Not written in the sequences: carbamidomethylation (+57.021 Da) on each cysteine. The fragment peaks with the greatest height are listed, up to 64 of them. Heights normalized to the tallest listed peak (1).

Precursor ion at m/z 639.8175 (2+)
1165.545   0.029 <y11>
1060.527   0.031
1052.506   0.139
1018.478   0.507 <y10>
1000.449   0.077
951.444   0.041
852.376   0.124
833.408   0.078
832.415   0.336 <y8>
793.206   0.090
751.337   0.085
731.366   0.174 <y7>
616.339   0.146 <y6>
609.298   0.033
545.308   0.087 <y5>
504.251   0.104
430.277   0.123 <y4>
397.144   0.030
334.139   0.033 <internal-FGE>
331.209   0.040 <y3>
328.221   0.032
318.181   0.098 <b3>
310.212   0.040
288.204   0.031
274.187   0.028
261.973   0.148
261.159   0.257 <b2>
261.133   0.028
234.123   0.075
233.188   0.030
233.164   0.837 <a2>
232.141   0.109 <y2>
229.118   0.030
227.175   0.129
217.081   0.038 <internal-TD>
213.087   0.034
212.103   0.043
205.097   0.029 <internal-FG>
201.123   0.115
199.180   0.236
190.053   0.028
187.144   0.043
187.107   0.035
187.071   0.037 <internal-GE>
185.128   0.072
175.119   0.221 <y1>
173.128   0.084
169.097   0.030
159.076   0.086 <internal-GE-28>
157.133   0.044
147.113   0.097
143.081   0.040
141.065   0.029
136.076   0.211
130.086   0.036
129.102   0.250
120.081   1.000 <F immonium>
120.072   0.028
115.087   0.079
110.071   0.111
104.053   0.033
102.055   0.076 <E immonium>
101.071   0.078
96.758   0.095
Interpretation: LFGETDADVVGR
Est. probability: 99%
Alternative assignments: none
Elemental formula: C55H87N15O20
Share of listed intensity explained: 57%
Bond coverage: 11 of 11
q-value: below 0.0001
Protein match: Pre-mRNA-splicing factor 18 (TRIADDRAFT_50164, B3RUV7)
Measured neutral mass: 1277.620 Da

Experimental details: Organism of origin: Trichoplax sp. H2. The sample: material: whole animals. The peptides come from proteins digested with trypsin. The mass spectrometer used was Q Exactive, with HCD as the fragmentation method.